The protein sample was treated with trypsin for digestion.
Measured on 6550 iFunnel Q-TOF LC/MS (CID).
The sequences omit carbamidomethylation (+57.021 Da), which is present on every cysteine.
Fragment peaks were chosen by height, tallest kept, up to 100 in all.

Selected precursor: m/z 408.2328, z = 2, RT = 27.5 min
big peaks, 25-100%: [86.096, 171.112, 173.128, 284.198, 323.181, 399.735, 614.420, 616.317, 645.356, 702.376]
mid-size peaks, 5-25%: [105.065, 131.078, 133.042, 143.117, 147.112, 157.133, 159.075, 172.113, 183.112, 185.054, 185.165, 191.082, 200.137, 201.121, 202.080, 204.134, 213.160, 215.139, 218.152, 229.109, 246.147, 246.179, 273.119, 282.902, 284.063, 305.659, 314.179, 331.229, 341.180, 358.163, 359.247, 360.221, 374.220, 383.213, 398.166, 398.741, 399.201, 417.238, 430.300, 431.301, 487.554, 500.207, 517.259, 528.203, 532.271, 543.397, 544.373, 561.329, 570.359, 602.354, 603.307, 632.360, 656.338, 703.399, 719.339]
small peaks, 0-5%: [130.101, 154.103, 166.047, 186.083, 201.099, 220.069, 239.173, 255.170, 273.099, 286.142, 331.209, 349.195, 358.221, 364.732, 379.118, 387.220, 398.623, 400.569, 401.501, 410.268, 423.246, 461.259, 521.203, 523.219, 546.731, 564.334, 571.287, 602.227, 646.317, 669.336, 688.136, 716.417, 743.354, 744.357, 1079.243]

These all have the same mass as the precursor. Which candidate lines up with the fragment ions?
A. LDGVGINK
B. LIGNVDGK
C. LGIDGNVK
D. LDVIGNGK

Option C. Ion types: b and y; matched: 3 for A, 5 for B, 10 for C and 3 for D.

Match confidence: very likely, 90%
Marked peaks:
ion	m/z
immonium L/I	86.096
a2	143.117
y1	147.112
b2	171.112
y2	246.179
b3	284.198
y6-H2O²⁺	314.179
y6²⁺	323.181
y3	360.221
y4	417.238
y5	532.271
y6	645.356
y7	702.376